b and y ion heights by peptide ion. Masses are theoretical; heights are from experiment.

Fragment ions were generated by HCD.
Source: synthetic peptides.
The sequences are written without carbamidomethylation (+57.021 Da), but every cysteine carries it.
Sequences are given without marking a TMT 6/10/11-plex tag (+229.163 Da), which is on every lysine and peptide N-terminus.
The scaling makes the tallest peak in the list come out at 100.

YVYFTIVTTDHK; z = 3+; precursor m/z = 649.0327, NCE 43
1. 655.365: 100 (b3)
2. 513.335: 96 (y2)
3. 376.276: 84 (y1)
4. 492.302: 82 (b2)
5. 802.434: 57 (b4)
6. 903.481: 51 (b5)
7. 393.234: 47 (b1)
8. 257.171: 35 (y2 2+)
9. 628.362: 20 (y3)
10. 830.457: 20 (y5)
11. 729.409: 14 (y4)
12. 314.684: 13 (y3 2+)
13. 929.525: 8 (y6)
14. 415.732: 7 (y5 2+)
15. 1016.565: 6 (b6)
16. 1042.609: 1 (y7)

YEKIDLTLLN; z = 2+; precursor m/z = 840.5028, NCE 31
1. 717.934: 100 (b8 2+)
2. 774.476: 73 (b9 2+)
3. 661.392: 68 (b7 2+)
4. 554.326: 63 (b5 2+)
5. 610.868: 15 (b6 2+)
6. 1107.645: 7 (b5)
7. 1321.777: 6 (b7)
8. 246.145: 4 (y2)
9. 1220.729: 4 (b6)
10. 1434.861: 4 (b8)
11. 133.061: 3 (y1)
12. 393.234: 2 (b1)
13. 522.276: 2 (b2)
14. 879.534: 2 (b3)
15. 992.618: 2 (b4)
16. 1158.729: 1 (y8)
17. 1287.772: 1 (y9)

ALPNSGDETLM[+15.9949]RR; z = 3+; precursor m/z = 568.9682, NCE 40
1. 414.291: 100 (b2)
2. 301.207: 43 (b1)
3. 175.119: 33 (y1)
4. 625.387: 21 (b4)
5. 884.468: 21 (b7)
6. 411.219: 7 (y6 2+)
7. 1114.558: 5 (b9)
8. 166.114: 4 (y2 2+)
9. 712.419: 4 (b5)
10. 769.441: 4 (b6)
11. 1013.510: 4 (b8)
12. 331.220: 3 (y2)
13. 1227.642: 3 (b10)
14. 346.697: 2 (y5 2+)
15. 646.307: 2 (y11 2+)

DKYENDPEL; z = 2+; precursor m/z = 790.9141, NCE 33
1. 612.319: 100 (b6 2+)
2. 725.367: 12 (b8 2+)
3. 358.197: 6 (y3)
4. 1223.631: 5 (b6)
5. 345.197: 3 (b1)
6. 497.784: 3 (b4 2+)
7. 554.806: 3 (b5 2+)
8. 660.845: 3 (b7 2+)
9. 1108.604: 1 (b5)